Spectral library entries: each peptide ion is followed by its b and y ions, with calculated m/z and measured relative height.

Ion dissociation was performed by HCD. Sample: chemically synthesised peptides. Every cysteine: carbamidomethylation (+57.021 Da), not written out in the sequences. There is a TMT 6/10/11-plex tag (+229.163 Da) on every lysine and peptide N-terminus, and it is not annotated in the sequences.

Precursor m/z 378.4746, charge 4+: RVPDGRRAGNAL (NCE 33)
peak_mz:132.1019 int:200 id:y_1
peak_mz:193.6393 int:140 id:b_1^2
peak_mz:203.1390 int:40 id:y_2
peak_mz:243.1735 int:30 id:b_2^2
peak_mz:291.6999 int:30 id:b_3^2
peak_mz:304.1855 int:40 id:b_6^3
peak_mz:349.2133 int:999 id:b_4^2
peak_mz:356.2192 int:20 id:b_7^3
peak_mz:386.2713 int:30 id:b_1
peak_mz:398.9054 int:90 id:b_9^3
peak_mz:407.7357 int:390 id:y_8^2
peak_mz:436.9197 int:220 id:b_10^3
peak_mz:460.5988 int:80 id:b_11^3
peak_mz:465.2492 int:80 id:y_9^2
peak_mz:513.7756 int:80 id:y_10^2
peak_mz:601.3416 int:20 id:y_6
peak_mz:654.8760 int:20 id:b_10^2
peak_mz:697.4194 int:50 id:b_4

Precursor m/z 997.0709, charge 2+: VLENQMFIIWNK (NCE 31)
peak_mz:329.2386 int:509 id:b_1
peak_mz:376.2757 int:310 id:y_1
peak_mz:442.3227 int:310 id:b_2
peak_mz:490.3187 int:410 id:y_2
peak_mz:571.3653 int:390 id:b_3
peak_mz:676.3979 int:999 id:y_3
peak_mz:685.4082 int:250 id:b_4
peak_mz:789.4821 int:629 id:y_4
peak_mz:813.4668 int:420 id:b_5
peak_mz:902.5661 int:310 id:y_5
peak_mz:944.5073 int:460 id:b_6
peak_mz:1049.6345 int:450 id:y_6
peak_mz:1091.5757 int:659 id:b_7
peak_mz:1180.6750 int:320 id:y_7
peak_mz:1204.6598 int:819 id:b_8
peak_mz:1308.7335 int:190 id:y_8
peak_mz:1317.7438 int:849 id:b_9
peak_mz:1422.7765 int:380 id:y_9
peak_mz:1503.8231 int:160 id:b_10
peak_mz:1551.8191 int:260 id:y_10
peak_mz:1617.8661 int:100 id:b_11
peak_mz:1664.9032 int:380 id:y_11

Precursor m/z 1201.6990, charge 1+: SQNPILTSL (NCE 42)
peak_mz:219.1339 int:40 id:y_2
peak_mz:317.2022 int:509 id:b_1
peak_mz:445.2608 int:579 id:b_2
peak_mz:559.3038 int:999 id:b_3
peak_mz:656.3565 int:350 id:b_4
peak_mz:769.4406 int:140 id:b_5
peak_mz:882.5247 int:20 id:b_6

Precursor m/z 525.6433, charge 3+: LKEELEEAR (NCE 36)
peak_mz:175.1190 int:250 id:y_1
peak_mz:246.1561 int:729 id:y_2
peak_mz:343.2543 int:60 id:b_1
peak_mz:350.7597 int:50 id:b_2^2
peak_mz:375.1987 int:100 id:y_3
peak_mz:415.2810 int:110 id:b_3^2
peak_mz:479.8023 int:330 id:b_4^2
peak_mz:504.2412 int:30 id:y_4
peak_mz:536.3444 int:240 id:b_5^2
peak_mz:600.8657 int:649 id:b_6^2
peak_mz:616.8378 int:130 id:y_8^2
peak_mz:617.3253 int:120 id:y_5
peak_mz:665.3870 int:999 id:b_7^2
peak_mz:700.9055 int:240 id:b_8^2
peak_mz:746.3679 int:50 id:y_6
peak_mz:875.4105 int:40 id:y_7

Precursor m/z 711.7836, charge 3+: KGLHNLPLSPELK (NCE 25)
peak_mz:358.2312 int:30 id:y_4^2
peak_mz:376.2757 int:70 id:y_1
peak_mz:379.2704 int:20 id:b_3^2
peak_mz:401.7472 int:20 id:y_5^2
peak_mz:447.7999 int:100 id:b_4^2
peak_mz:489.3598 int:50 id:y_2
peak_mz:504.8214 int:280 id:b_5^2
peak_mz:506.8156 int:120 id:y_7^2
peak_mz:561.3634 int:999 id:b_6^2
peak_mz:563.3577 int:20 id:y_8^2
peak_mz:609.8898 int:80 id:b_7^2
peak_mz:618.4024 int:30 id:y_3
peak_mz:666.4318 int:200 id:b_8^2
peak_mz:688.9086 int:20 id:y_10^2
peak_mz:709.9478 int:260 id:b_9^2
peak_mz:715.4551 int:310 id:y_4
peak_mz:757.5336 int:20 id:b_3
peak_mz:802.4872 int:150 id:y_5
peak_mz:822.9955 int:50 id:b_11^2
peak_mz:879.5375 int:20 id:b_12^2
peak_mz:894.5925 int:20 id:b_4
peak_mz:915.5712 int:50 id:y_6
peak_mz:1008.6355 int:30 id:b_5
peak_mz:1012.6240 int:529 id:y_7
peak_mz:1121.7195 int:80 id:b_6
peak_mz:1125.7081 int:50 id:y_8
peak_mz:1239.7510 int:20 id:y_9

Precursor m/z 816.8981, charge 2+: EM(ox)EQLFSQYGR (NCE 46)
peak_mz:175.1190 int:963 id:y_1
peak_mz:232.1404 int:262 id:y_2
peak_mz:359.2128 int:999 id:b_1
peak_mz:395.2037 int:202 id:y_3
peak_mz:506.2482 int:250 id:b_2
peak_mz:523.2623 int:190 id:y_4
peak_mz:610.2944 int:214 id:y_5
peak_mz:635.2908 int:107 id:b_3
peak_mz:757.3628 int:155 id:y_6
peak_mz:763.3494 int:166 id:b_4
peak_mz:870.4468 int:95 id:y_7
peak_mz:876.4334 int:59 id:b_5
peak_mz:998.5054 int:95 id:y_8
peak_mz:1127.5480 int:83 id:y_9

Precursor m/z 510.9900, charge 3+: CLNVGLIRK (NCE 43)
peak_mz:266.6920 int:20 id:y_2^2
peak_mz:323.2341 int:61 id:y_3^2
peak_mz:376.2757 int:734 id:y_1
peak_mz:390.2009 int:734 id:b_1
peak_mz:457.8211 int:61 id:y_6^2
peak_mz:503.2849 int:387 id:b_2
peak_mz:514.8425 int:61 id:y_7^2
peak_mz:571.3846 int:82 id:y_8^2
peak_mz:578.3471 int:61 id:b_8^2
peak_mz:617.3278 int:999 id:b_3
peak_mz:716.3962 int:184 id:b_4
peak_mz:773.4177 int:571 id:b_5
peak_mz:815.5665 int:102 id:y_5
peak_mz:886.5018 int:163 id:b_6
peak_mz:914.6348 int:61 id:y_6
peak_mz:1028.6777 int:82 id:y_7
peak_mz:1141.7618 int:41 id:y_8

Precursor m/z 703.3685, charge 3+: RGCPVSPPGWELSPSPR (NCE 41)
peak_mz:175.1190 int:293 id:y_1
peak_mz:193.6393 int:76 id:b_1^2
peak_mz:222.1500 int:98 id:b_2^2
peak_mz:228.6319 int:33 id:y_4^2
peak_mz:272.1717 int:326 id:y_2
peak_mz:302.1653 int:543 id:b_3^2
peak_mz:350.6917 int:934 id:b_4^2
peak_mz:359.2037 int:109 id:y_3
peak_mz:386.2713 int:163 id:b_1
peak_mz:400.2260 int:500 id:b_5^2
peak_mz:443.2928 int:217 id:b_2
peak_mz:443.7419 int:423 id:b_6^2
peak_mz:456.2565 int:662 id:y_4
peak_mz:486.2509 int:33 id:y_8^2
peak_mz:492.2683 int:282 id:b_7^2
peak_mz:540.7947 int:76 id:b_8^2
peak_mz:543.2885 int:652 id:y_5
peak_mz:563.2880 int:98 id:y_10^2
peak_mz:569.3055 int:217 id:b_9^2
peak_mz:603.3234 int:228 id:b_3
peak_mz:611.8144 int:174 id:y_11^2
peak_mz:656.3726 int:890 id:y_6
peak_mz:662.3451 int:76 id:b_10^2
peak_mz:700.3762 int:217 id:b_4
peak_mz:726.8664 int:130 id:b_11^2
peak_mz:785.4152 int:521 id:y_7
peak_mz:799.4446 int:239 id:b_5
peak_mz:886.4766 int:282 id:b_6
peak_mz:971.4945 int:239 id:y_8
peak_mz:1028.5160 int:630 id:y_9
peak_mz:1080.5822 int:11 id:b_8
peak_mz:1125.5687 int:999 id:y_10
peak_mz:1137.6036 int:119 id:b_9
peak_mz:1222.6215 int:217 id:y_11
peak_mz:1309.6536 int:98 id:y_12
peak_mz:1323.6830 int:22 id:b_10
peak_mz:1452.7256 int:22 id:b_11
peak_mz:1505.7747 int:11 id:y_14

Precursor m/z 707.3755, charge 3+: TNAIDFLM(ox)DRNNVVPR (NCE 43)
peak_mz:175.1190 int:569 id:y_1
peak_mz:272.1717 int:609 id:y_2
peak_mz:292.6794 int:30 id:y_5^2
peak_mz:331.2179 int:230 id:b_1
peak_mz:371.2401 int:160 id:y_3
peak_mz:427.7514 int:519 id:y_7^2
peak_mz:445.2608 int:330 id:b_2
peak_mz:470.3085 int:130 id:y_4
peak_mz:485.2649 int:120 id:y_8^2
peak_mz:516.2979 int:669 id:b_3
peak_mz:584.3515 int:130 id:y_5
peak_mz:615.3246 int:30 id:y_10^2
peak_mz:629.3820 int:210 id:b_4
peak_mz:688.8588 int:20 id:y_11^2
peak_mz:698.3944 int:200 id:y_6
peak_mz:744.4089 int:999 id:b_5
peak_mz:825.9090 int:40 id:b_12^2
peak_mz:854.4955 int:40 id:y_7
peak_mz:875.4432 int:10 id:b_13^2
peak_mz:891.4774 int:210 id:b_6
peak_mz:1004.5614 int:60 id:b_7

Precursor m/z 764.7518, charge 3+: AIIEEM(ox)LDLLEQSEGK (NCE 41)
peak_mz:301.2073 int:340 id:b_1
peak_mz:325.1895 int:40 id:y_4^2
peak_mz:376.2757 int:609 id:y_1
peak_mz:414.2914 int:719 id:b_2
peak_mz:433.2972 int:999 id:y_2
peak_mz:527.3754 int:959 id:b_3
peak_mz:562.3398 int:539 id:y_3
peak_mz:649.3718 int:719 id:y_4
peak_mz:656.4180 int:999 id:b_4
peak_mz:777.4304 int:310 id:y_5
peak_mz:785.4606 int:999 id:b_5
peak_mz:906.4730 int:330 id:y_6
peak_mz:932.4960 int:470 id:b_6
peak_mz:1019.5571 int:110 id:y_7
peak_mz:1160.6071 int:430 id:b_8

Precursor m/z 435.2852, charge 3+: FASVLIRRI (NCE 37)
peak_mz:222.6557 int:30 id:y_3^2
peak_mz:279.1977 int:60 id:y_4^2
peak_mz:288.2030 int:90 id:y_2
peak_mz:335.7398 int:20 id:y_5^2
peak_mz:377.2386 int:170 id:b_1
peak_mz:428.7900 int:30 id:y_7^2
peak_mz:444.3041 int:50 id:y_3
peak_mz:448.2757 int:400 id:b_2
peak_mz:464.3085 int:120 id:y_8^2
peak_mz:508.8264 int:100 id:b_7^2
peak_mz:535.3077 int:999 id:b_3
peak_mz:557.3882 int:60 id:y_4
peak_mz:634.3762 int:360 id:b_4
peak_mz:670.4722 int:30 id:y_5
peak_mz:747.4603 int:90 id:b_5
peak_mz:769.5406 int:10 id:y_6
peak_mz:856.5727 int:20 id:y_7
peak_mz:860.5443 int:20 id:b_6
peak_mz:927.6098 int:20 id:y_8

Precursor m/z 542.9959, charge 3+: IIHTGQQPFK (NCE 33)
peak_mz:262.1757 int:20 id:y_2^2
peak_mz:297.2023 int:120 id:b_3^2
peak_mz:310.7021 int:180 id:y_3^2
peak_mz:343.2543 int:70 id:b_1
peak_mz:347.7261 int:120 id:b_4^2
peak_mz:376.2368 int:70 id:b_5^2
peak_mz:376.2757 int:220 id:y_1
peak_mz:440.2661 int:430 id:b_6^2
peak_mz:456.3383 int:190 id:b_2
peak_mz:504.2954 int:370 id:b_7^2
peak_mz:523.3442 int:190 id:y_2
peak_mz:593.3973 int:210 id:b_3
peak_mz:620.3969 int:999 id:y_3
peak_mz:694.4449 int:50 id:b_4
peak_mz:748.4555 int:60 id:y_4
peak_mz:751.4664 int:70 id:b_5
peak_mz:879.5250 int:80 id:b_6
peak_mz:933.5355 int:30 id:y_6
peak_mz:1007.5836 int:30 id:b_7